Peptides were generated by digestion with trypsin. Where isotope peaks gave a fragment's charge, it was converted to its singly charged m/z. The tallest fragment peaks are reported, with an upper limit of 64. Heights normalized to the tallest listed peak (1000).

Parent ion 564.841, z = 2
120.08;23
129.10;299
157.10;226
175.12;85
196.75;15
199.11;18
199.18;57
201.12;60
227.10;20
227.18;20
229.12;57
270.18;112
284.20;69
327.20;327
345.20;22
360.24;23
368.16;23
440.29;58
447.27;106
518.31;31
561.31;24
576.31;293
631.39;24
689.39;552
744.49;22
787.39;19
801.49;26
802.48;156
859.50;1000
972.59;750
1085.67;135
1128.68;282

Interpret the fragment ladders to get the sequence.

Neutral precursor mass: 1127.667 Da, from m/z 564.841 at charge 2+.

y series, C-terminal residue first, counted from water plus a proton (19.018):
y1 175.12: +156.10 = R
y3 360.24: +185.12 = a gap that could be G + K
y4 447.27: +87.03 = S
y5 576.31: +129.04 = E
y6 689.39: +113.08 = L/I
y7 802.48: +113.09 = L/I
y8 859.50: +57.02 = G
y9 972.59: +113.09 = L/I
From the last y ion to the whole peptide (MH+): 156.08 = a gap that could be R, or G + V

The b ions, taken from the N-terminus, build up from a proton (1.007):
b(n) 157.10: +156.09 = a gap that could be R, or G + V
b(n) 270.18: +113.08 = L/I
b(n) 327.20: +57.02 = G
b(n) 440.29: +113.09 = L/I

Putting the steps together: [gap 156.09]LGLLES[gap 185.12]R. This is not a full sequence. Leu and Ile weigh the same, so both are written L.

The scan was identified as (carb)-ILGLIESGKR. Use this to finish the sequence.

156.09 Da is (carb)-I, whose residues add up to 156.090.
185.12 Da is GK, whose residues add up to 185.116.
The peptide's calculated mass is 1127.666 Da.

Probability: 90%
Assigned peaks: y(8) at 859.50; y(9) at 972.59; y(6) at 689.39; b(3) at 327.20; a(1) at 129.10; y(5) at 576.31; precursor at 1128.68; b(1) at 157.10; y(7) at 802.48; b(2) at 270.18; y(4) at 447.27; y(1) at 175.12; LGL internal at 284.20; b(4) at 440.29; LI-CO internal at 199.18; y(3) at 360.24; y(6)^2+ at 345.20; LI internal at 227.18